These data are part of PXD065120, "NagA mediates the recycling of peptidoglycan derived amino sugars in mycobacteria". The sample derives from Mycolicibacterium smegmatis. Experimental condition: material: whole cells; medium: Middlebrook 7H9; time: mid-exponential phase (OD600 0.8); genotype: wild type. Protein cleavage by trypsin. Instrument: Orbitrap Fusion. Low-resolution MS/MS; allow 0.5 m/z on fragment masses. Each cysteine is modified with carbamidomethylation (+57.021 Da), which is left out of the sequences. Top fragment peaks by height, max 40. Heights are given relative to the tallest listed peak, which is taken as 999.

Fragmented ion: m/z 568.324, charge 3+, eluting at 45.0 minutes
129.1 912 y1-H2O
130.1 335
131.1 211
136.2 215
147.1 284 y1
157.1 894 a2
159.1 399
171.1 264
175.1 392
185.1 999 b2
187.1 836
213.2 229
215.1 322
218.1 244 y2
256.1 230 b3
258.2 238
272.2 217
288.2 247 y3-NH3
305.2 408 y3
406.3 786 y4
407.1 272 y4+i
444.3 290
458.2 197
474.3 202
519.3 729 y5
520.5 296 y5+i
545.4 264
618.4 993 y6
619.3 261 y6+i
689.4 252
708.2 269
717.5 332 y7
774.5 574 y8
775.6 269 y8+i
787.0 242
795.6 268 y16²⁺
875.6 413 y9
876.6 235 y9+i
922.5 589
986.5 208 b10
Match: LAAEKDSITGVVITSAK
Chance of being right: 99%
Modifications: none
Molecular formula: C74H131N19O26
Bond coverage: 12 of 16
Species: Mycolicibacterium smegmatis
Precursor neutral mass: 1701.950 Da